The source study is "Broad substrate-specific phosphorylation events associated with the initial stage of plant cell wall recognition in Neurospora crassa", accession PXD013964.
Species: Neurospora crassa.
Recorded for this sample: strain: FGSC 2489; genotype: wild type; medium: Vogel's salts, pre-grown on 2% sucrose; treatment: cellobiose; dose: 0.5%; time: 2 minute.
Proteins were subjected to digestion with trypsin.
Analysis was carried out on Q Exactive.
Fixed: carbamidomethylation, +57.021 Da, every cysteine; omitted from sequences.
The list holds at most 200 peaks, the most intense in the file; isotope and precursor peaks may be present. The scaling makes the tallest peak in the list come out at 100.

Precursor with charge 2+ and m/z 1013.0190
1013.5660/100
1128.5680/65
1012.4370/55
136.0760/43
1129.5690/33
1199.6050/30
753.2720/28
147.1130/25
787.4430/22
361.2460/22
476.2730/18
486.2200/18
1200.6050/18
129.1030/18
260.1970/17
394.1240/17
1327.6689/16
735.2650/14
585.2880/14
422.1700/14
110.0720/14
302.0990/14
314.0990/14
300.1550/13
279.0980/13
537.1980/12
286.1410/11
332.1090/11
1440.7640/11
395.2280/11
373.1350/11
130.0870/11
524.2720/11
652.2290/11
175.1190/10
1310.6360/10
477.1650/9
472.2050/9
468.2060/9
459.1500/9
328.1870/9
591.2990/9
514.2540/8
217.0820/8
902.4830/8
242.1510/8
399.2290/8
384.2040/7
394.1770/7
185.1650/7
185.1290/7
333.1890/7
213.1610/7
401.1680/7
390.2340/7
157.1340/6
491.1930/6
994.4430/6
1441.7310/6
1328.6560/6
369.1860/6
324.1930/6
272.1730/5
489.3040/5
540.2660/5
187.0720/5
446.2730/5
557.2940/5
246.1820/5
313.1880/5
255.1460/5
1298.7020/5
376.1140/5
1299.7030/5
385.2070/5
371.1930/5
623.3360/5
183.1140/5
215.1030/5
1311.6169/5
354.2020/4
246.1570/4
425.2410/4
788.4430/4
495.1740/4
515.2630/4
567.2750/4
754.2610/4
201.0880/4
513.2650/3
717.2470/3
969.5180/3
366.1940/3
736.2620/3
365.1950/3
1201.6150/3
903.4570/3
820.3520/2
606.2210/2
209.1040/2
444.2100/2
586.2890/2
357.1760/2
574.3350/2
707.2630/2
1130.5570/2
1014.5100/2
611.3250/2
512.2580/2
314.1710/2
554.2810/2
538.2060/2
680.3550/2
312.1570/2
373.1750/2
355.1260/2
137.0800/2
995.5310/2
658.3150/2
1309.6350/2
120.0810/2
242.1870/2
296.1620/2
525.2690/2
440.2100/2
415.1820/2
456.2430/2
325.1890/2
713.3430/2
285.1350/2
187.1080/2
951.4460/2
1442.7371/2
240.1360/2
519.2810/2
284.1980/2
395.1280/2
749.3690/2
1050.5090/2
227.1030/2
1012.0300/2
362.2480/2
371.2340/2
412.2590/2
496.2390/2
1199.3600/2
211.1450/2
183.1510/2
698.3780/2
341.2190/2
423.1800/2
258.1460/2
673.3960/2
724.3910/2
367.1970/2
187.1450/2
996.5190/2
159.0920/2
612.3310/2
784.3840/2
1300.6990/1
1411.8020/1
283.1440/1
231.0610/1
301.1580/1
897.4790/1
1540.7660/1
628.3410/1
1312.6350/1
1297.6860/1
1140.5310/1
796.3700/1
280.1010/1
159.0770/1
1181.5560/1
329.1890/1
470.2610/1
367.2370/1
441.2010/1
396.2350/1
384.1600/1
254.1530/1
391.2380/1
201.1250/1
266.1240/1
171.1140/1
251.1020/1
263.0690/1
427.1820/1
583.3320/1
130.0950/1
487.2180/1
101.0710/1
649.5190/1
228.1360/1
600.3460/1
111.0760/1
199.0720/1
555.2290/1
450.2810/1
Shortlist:
- LADADVLQAPEDNVQLSAR (99%)
Modified residues: none
Calculated monoisotopic mass: 2024.0174 Da
Mass error: +3.0 ppm
Protein match: Non-repetitive nucleoporin (NCU04463, Q7RYE4)
Protein positions: 683-701
Organism: Neurospora crassa
Peak annotations:
101.0710	Imm-Q
157.1340	a(2)+
175.1190	y(1)+
185.1290	b(2)+
246.1570	y(2)+
286.1410	int(ADV)
300.1550	b(3)+
301.1580	b(3)+ 13C
302.0990	int(DAD)
313.1880	int(LQA)
328.1870	int(DVL)
329.1890	int(DVL) 13C
333.1890	y(3)+
341.2190	int(VLQ)
371.1930	b(4)+
373.1350	int(ADAD)
401.1680	int(DADV)
412.2590	int(VLQA)
446.2730	y(4)+
456.2430	int(DVLQ)
468.2060	b(5)-H2O+
486.2200	b(5)+
557.2940	a(6)+
567.2750	b(6)-H2O+
574.3350	y(5)+
585.2880	b(6)+
586.2890	b(6)+ 13C
591.2990	y(11)-H2O++
673.3960	y(6)+
698.3780	b(7)+
787.4430	y(7)+
788.4430	y(7)+ 13C
897.4790	b(9)+
1128.5680	y(10)+
1129.5690	y(10)+ 13C
1199.6050	y(11)+
1200.6050	y(11)+ 13C
1201.6150	y(11)+ 13C2
1310.6360	y(12)-NH3+
1327.6689	y(12)+
1440.7640	y(13)+